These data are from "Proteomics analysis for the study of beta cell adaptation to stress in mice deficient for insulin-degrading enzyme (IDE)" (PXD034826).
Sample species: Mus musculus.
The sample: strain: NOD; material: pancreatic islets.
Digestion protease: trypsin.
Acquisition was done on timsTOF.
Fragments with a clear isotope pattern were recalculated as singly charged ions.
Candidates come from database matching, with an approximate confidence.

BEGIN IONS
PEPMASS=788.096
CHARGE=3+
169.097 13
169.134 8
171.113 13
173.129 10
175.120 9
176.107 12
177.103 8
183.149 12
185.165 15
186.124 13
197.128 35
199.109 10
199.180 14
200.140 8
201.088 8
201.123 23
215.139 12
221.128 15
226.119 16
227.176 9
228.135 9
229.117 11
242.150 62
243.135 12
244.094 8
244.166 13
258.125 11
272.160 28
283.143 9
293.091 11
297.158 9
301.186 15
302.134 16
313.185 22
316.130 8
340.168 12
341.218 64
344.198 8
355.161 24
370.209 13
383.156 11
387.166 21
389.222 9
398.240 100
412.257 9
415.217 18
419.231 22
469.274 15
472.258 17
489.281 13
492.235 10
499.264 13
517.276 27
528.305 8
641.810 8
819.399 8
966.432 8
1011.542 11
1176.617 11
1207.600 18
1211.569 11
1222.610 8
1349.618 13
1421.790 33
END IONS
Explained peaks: 244.166 (y2), 341.218 (y3), 171.113 (y3++), 412.257 (y4), 1011.542 (y9), 1421.790 (y13), 242.150 (b3), 313.185 (b4), 499.264 (b5), 387.166 (internal AWE)
Rank 1: AAVAWEAGK[+57.0215]PLSIEEIEVAPPK
Confidence: 0.20
Not ruled out: AAVAWE[+57.0215]AGKPLSIEEIEVAPPK (confidence 0.15)